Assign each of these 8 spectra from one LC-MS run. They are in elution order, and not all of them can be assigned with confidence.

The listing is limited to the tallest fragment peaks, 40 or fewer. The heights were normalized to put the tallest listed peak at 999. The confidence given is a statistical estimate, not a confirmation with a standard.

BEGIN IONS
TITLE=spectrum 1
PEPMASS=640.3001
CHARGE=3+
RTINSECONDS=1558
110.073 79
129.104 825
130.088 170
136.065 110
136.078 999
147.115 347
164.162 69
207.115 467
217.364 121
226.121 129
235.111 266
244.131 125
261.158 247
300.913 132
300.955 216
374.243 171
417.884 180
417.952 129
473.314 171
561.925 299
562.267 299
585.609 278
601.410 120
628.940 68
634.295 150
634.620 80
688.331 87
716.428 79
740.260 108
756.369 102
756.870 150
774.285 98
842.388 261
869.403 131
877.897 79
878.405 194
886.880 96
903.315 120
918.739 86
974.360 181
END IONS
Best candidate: YAGDHDDEANNDKVLNK isolated at M+1 (prob. 98%)
Ions assigned:
| m/z | ion |
|---|---|
| 110.073 | imm H |
| 129.104 | y1-H2O |
| 130.088 | y1-NH3 |
| 136.078 | imm Y |
| 147.115 | y1 |
| 207.115 | a2 |
| 235.111 | b2 |
| 244.131 | y2-NH3 |
| 261.158 | y2 |
| 374.243 | y3 |
| 473.314 | y4 |
| 585.609 | y16 3+ |
| 601.410 | y5 |
| 634.295 | p-NH3 3+ |
| 716.428 | y6 |
| 756.369 | y13 2+ |
| 756.870 | y13 2+ isotope |
| 774.285 | b7 |
| 842.388 | y15 2+ |
| 869.403 | y16-NH3 2+ |
| 877.897 | y16 2+ |
| 878.405 | y16 2+ isotope |
| 903.315 | b8 |
| 974.360 | b9 |

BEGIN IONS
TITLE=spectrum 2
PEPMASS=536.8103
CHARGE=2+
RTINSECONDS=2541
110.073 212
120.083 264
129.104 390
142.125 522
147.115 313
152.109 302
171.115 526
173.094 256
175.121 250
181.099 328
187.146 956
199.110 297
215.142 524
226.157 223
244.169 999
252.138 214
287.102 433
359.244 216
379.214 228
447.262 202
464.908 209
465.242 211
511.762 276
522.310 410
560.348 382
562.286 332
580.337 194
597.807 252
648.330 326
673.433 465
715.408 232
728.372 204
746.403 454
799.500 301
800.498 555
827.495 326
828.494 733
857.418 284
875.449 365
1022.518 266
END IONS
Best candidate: N(deam)GNIILTAQK (prob. 75%); else NGN(deam)IILTAQK (prob. 15%)
Ions assigned, taking the likeliest candidate:
| m/z | ion |
|---|---|
| 129.104 | y1-H2O |
| 147.115 | y1 |
| 287.102 | b3 |
| 447.262 | y4 |
| 560.348 | y5 |
| 673.433 | y6 |

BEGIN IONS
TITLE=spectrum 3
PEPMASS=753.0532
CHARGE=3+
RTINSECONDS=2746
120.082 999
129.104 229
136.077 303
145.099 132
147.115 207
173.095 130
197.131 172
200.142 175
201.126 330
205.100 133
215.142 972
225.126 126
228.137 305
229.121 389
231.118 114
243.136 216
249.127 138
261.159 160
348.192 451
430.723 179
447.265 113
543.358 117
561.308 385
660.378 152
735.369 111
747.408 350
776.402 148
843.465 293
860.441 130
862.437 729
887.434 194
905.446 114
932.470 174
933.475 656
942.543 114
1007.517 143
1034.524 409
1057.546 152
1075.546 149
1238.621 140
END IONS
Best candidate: EIGYNKAELGFTADSVNVSNK isolated at M+1 (prob. 99%)
Ions assigned:
| m/z | ion |
|---|---|
| 120.082 | imm F |
| 129.104 | y1-H2O |
| 136.077 | imm Y |
| 145.099 | internal-TA-CO |
| 147.115 | y1 |
| 173.095 | internal-TA |
| 200.142 | internal-KA |
| 205.100 | internal-GF |
| 215.142 | a2 |
| 225.126 | b2-H2O |
| 243.136 | b2 |
| 249.127 | internal-FT |
| 261.159 | y2 |
| 348.192 | y3 |
| 447.265 | y4 |
| 561.308 | y5 |
| 660.378 | y6 |
| 747.408 | y7 |
| 776.402 | b7 |
| 862.437 | y8 |
| 887.434 | b8-H2O |
| 905.446 | b8 |
| 933.475 | y9 |
| 1007.517 | y19 2+ |
| 1034.524 | y10 |
| 1057.546 | b10-H2O |
| 1075.546 | b10 |
| 1238.621 | y12 |

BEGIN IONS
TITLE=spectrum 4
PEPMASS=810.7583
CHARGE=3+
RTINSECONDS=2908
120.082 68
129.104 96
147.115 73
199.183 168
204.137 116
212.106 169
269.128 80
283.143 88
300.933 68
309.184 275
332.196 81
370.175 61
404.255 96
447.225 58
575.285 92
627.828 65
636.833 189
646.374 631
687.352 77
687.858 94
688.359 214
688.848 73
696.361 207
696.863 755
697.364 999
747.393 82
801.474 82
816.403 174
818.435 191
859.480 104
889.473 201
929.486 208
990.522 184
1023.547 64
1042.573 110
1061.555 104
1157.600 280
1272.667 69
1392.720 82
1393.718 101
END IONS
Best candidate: KMIENAEIIDPNATAADEVSLGK isolated at M+1 (prob. 99%)
Ions assigned:
| m/z | ion |
|---|---|
| 129.104 | y1-H2O |
| 147.115 | y1 |
| 204.137 | y2 |
| 283.143 | internal-PNA |
| 404.255 | y4 |
| 627.828 | b11 2+ |
| 636.833 | y13 2+ |
| 687.352 | b6 |
| 688.359 | b6 isotope |
| 747.393 | y7 |
| 816.403 | b7 |
| 818.435 | y8 |
| 889.473 | y9 |
| 929.486 | b8 |
| 990.522 | y10 |
| 1042.573 | b9 |
| 1061.555 | y11 |
| 1157.600 | b10 |
| 1272.667 | y13 |

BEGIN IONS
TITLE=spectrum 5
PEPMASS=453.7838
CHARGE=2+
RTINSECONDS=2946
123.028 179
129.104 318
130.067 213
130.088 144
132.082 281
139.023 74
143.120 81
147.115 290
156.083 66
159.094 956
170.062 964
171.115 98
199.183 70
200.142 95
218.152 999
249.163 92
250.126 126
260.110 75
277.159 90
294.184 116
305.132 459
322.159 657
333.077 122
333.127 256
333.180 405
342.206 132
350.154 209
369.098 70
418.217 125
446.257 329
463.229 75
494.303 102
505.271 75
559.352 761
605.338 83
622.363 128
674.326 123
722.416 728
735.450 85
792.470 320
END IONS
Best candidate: LGIQTVFK isolated at M+1 (prob. 90%)
Ions assigned:
| m/z | ion |
|---|---|
| 129.104 | y1-H2O |
| 130.088 | y1-NH3 |
| 143.120 | a2 |
| 147.115 | y1 |
| 171.115 | b2 |
| 277.159 | y2-NH3 |
| 294.184 | y2 |
| 494.303 | y4 |
| 605.338 | y5-NH3 |
| 622.363 | y5 |
| 735.450 | y6 |
| 792.470 | y7 |

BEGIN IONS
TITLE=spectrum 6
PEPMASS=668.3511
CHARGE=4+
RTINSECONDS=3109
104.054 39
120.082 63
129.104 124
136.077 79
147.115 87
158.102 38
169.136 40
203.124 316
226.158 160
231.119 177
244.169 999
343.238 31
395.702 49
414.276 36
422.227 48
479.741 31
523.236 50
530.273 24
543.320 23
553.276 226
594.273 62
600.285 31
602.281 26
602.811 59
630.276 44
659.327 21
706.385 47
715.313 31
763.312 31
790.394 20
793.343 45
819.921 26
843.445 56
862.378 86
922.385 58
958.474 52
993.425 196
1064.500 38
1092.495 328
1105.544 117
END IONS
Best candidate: KIADYVFKPN(deam)AEGFGIAGPVAGM(ox)SGR isolated at M+1 (prob. 30%); else KIADYVFKPNAEGFGIAGPVAGM(ox)SGR isolated at M+2 (prob. 5%); else none of these (prob. 65%)
Ions assigned, taking the likeliest candidate:
| m/z | ion |
|---|---|
| 104.054 | imm M |
| 120.082 | imm F |
| 136.077 | imm Y |
| 395.702 | y8 2+ |
| 523.236 | y5 |
| 530.273 | y6-CH4SO |
| 594.273 | y6 |
| 790.394 | y8 |
| 819.921 | b15 2+ |

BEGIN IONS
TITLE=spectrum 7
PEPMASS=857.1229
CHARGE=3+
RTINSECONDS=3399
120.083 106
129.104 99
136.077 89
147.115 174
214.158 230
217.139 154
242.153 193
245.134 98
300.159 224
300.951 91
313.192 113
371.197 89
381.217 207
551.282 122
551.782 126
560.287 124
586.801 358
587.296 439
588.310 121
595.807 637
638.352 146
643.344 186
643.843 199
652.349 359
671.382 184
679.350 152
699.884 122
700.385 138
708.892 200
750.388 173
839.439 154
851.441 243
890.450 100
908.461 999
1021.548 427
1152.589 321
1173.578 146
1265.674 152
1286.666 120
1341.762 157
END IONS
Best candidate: QLAQALNHENALLMIGTANSSMLK isolated at M+1 (prob. 99%)
Ions assigned:
| m/z | ion |
|---|---|
| 129.104 | y1-H2O |
| 147.115 | y1 |
| 214.158 | a2 |
| 217.139 | internal-LM-CO |
| 242.153 | b2 |
| 245.134 | internal-LM |
| 313.192 | b3 |
| 551.282 | b10-H2O 2+ |
| 551.782 | b10-H2O 2+ isotope |
| 560.287 | b10 2+ |
| 586.801 | b11-H2O 2+ |
| 587.296 | b11-NH3 2+ |
| 595.807 | b11 2+ |
| 643.344 | b12-H2O 2+ |
| 643.843 | b12-H2O 2+ isotope |
| 652.349 | b12 2+ |
| 679.350 | y6 |
| 699.884 | b13-H2O 2+ |
| 700.385 | b13-NH3 2+ |
| 708.892 | b13 2+ |
| 750.388 | y7 |
| 851.441 | y8 |
| 890.450 | y9-H2O |
| 908.461 | y9 |
| 1021.548 | y10 |
| 1152.589 | y11 |
| 1173.578 | b11-NH3 |
| 1265.674 | y12 |
| 1286.666 | b12-NH3 |

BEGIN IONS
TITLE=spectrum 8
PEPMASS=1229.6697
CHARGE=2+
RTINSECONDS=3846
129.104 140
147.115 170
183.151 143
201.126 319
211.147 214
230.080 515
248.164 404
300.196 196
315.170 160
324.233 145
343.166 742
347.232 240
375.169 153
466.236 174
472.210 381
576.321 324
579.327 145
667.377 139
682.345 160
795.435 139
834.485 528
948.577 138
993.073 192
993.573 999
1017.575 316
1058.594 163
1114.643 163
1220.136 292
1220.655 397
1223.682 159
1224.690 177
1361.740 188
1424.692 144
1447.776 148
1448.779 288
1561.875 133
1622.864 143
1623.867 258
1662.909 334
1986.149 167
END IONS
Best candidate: NDIEPIITLSHFELPYNLVTK isolated at M+2 (prob. 95%)
Ions assigned:
| m/z | ion |
|---|---|
| 129.104 | y1-H2O |
| 147.115 | y1 |
| 183.151 | internal-PI-CO |
| 201.126 | internal-LS |
| 211.147 | internal-PI |
| 230.080 | b2 |
| 248.164 | y2 |
| 315.170 | a3 |
| 324.233 | internal-PII |
| 343.166 | b3 |
| 347.232 | y3 |
| 375.169 | internal-PYN |
| 472.210 | b4 |
| 682.345 | b6 |
| 795.435 | b7 |
| 834.485 | y7 |
| 993.073 | y17 2+ |
| 993.573 | y17 2+ isotope |
| 1058.594 | y9-H2O |
| 1223.682 | y10 |
| 1224.690 | y10 isotope |
| 1447.776 | y12 |
| 1448.779 | y12 isotope |
| 1622.864 | b14 |
| 1623.867 | b14 isotope |

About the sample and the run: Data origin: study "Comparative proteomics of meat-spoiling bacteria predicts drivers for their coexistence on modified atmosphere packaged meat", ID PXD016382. Sample conditions: material: bacterial cells; medium: meat simulation medium; time: exponential growth phase. Digest: trypsin. The peptide ions were fragmented by HCD; the mass spectrometer was Q Exactive HF-X.